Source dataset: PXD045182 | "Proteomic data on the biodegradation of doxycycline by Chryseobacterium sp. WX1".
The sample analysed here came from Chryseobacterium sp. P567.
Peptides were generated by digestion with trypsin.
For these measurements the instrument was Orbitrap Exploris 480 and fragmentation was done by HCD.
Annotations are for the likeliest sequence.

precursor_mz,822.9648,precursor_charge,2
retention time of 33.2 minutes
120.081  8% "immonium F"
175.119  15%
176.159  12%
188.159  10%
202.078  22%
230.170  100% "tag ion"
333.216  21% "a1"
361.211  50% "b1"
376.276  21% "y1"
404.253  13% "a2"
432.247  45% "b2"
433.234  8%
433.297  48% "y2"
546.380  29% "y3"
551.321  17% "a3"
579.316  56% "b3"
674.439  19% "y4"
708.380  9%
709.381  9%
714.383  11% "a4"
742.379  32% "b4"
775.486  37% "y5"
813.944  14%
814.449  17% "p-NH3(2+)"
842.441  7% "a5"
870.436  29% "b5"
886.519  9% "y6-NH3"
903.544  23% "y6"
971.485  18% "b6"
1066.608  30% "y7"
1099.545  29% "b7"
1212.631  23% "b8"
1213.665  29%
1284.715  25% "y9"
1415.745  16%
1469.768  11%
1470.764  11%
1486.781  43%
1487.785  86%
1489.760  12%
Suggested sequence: [TMT6plex]-MAFYQTQLGK[TMT6plex] (confident, 99%)
Formula: C70[13C]8H123N15[15N]2O19S
Matched intensity: 70%
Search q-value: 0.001
Stretches of unproven order: none